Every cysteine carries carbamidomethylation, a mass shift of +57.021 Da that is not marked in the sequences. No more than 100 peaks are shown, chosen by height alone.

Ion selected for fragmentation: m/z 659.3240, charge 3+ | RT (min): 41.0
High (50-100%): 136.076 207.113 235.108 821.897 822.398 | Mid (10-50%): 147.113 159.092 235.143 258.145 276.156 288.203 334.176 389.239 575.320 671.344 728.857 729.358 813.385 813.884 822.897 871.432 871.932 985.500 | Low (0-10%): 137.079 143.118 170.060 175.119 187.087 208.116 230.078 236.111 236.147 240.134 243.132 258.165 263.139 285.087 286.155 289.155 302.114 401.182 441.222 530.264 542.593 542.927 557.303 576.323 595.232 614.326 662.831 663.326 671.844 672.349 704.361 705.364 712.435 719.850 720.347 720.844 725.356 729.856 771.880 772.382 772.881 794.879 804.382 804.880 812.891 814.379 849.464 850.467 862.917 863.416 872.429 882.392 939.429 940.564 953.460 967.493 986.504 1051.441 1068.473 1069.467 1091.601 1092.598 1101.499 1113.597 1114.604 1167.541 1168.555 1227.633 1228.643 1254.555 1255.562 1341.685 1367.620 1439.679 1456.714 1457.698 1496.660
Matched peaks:
207.113  a2
136.076  imm. Y
235.108  b2
821.897  y13^2+
822.398  y13^2+ iso1
728.857  y12^2+
871.932  y14^2+ iso1
871.432  y14^2+
159.092  imm. W
729.358  y12^2+ iso1
235.143  int. YV-CO
671.344  y11^2+
276.156  y2
985.500  y8
813.385  y13-NH3^2+
258.145  y2-H2O
334.176  b3
575.320  y4
389.239  y3
813.884  y13-NH3^2+ iso1
822.897  y13^2+ iso2
147.113  y1
671.844  y11^2+ iso1
263.139  int. YV
704.361  y5
1113.597  y9
208.116  a2 iso1
286.155  int. VW
986.504  y8 iso1
872.429  y14^2+ iso2
720.347  y12-NH3^2+
236.111  b2 iso1
1456.714  y12
662.831  y11-NH3^2+
137.079  imm. Y iso1
614.326  y10^2+
729.856  y12^2+ iso2
720.844  y12-NH3^2+ iso1
302.114  int. WD
1227.633  y10
1439.679  y12-NH3
862.917  y14-NH3^2+
576.323  y4 iso1
1114.604  y9 iso1
557.303  y9^2+
1228.643  y10 iso1
401.182  int. VWD
812.891  y13-H2O^2+
236.147  int. YV-CO iso1
863.416  y14-NH3^2+ iso1
814.379  y13-NH3^2+ iso2
1341.685  y11
705.364  y5 iso1
719.850  y12-H2O^2+
230.078  int. DN
967.493  y8-H2O
672.349  y11^2+ iso2
Top hit: AYVWDNNKD[-18.0106]LAEWLEK (high, 85%)
Elemental formula: C92H130N22O27 | Explained intensity: 84% | From protein: Acetyl-CoA carboxylase 1 (ACACA, Q13085) | Location: 2261-2276 | Species: Homo sapiens

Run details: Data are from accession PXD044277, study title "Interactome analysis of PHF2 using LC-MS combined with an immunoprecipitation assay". Sample from Homo sapiens. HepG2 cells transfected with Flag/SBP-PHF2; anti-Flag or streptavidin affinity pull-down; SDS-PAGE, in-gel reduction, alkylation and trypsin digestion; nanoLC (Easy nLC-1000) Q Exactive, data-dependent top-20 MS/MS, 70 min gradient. The sample: strain: HepG2; material: cells; genotype: overexpression of Flag/SBP-tagged PHF2; extract: streptavidin affinity pull-down; treatment: bait: Flag/SBP-PHF2. Proteolysis: trypsin. The spectra come from Q Exactive, and fragmentation was by HCD.